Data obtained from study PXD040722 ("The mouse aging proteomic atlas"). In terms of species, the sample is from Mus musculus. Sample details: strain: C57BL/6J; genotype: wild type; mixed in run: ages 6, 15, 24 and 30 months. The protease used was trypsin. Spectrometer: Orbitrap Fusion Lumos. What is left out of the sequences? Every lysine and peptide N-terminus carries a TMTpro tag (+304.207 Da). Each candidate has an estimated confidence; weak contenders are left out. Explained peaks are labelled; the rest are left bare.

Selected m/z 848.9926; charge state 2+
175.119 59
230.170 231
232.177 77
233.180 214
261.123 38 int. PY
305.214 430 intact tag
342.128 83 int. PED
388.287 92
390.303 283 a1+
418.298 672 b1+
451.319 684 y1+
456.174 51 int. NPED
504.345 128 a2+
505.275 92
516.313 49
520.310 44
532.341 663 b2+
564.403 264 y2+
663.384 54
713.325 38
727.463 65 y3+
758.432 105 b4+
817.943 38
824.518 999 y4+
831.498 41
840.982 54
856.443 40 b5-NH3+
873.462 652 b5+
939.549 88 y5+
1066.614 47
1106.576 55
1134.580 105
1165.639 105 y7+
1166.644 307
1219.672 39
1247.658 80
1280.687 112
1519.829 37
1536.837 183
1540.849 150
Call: LNPEDPYLK [99%]
Elemental formula: C66[13C]14H127N13[15N]4O22
Calculated monoisotopic mass: 1695.9693 Da
Explained intensity: 71%
Organism: Mus musculus
Precursor neutral mass: 1695.971 Da
Residues whose order the peaks leave open: P3-E4